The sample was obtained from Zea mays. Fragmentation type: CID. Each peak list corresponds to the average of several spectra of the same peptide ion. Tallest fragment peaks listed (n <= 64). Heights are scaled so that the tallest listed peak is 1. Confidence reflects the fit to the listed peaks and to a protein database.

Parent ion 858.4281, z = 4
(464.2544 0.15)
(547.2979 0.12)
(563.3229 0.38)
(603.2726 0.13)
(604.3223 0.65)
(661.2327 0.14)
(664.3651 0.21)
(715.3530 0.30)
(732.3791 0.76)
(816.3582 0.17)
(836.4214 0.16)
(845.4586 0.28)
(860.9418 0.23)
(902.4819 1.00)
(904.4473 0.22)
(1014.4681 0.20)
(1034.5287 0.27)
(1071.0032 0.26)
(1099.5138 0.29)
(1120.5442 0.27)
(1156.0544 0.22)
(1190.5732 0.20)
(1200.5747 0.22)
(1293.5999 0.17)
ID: GHVVAVTGDGTNDAPALHEADIGLSMGIQGTEVAK (0.90)
Calculated monoisotopic mass: 3429.6834 Da | Matched intensity: 82% | Order not fixed by the main ion series: G1-A5, G8-D9, G10-D21, S25-M26, T31-K35
Assigned peaks: y5 at 547.2979, y6 at 604.3223, y7 at 732.3791, y8 at 845.4586, y9 at 902.4819, y11 at 1120.5442, b5 at 464.2544, b6 at 563.3229, b7 at 664.3651, b9 at 836.4214, b21²⁺ at 1014.4681, b22²⁺ at 1071.0032, b23²⁺ at 1099.5138, b24²⁺ at 1156.0544, b27²⁺ at 1293.5999, y7-NH3 at 715.3530, b13-H2O²⁺ at 603.2726, b25-H2O²⁺ at 1190.5732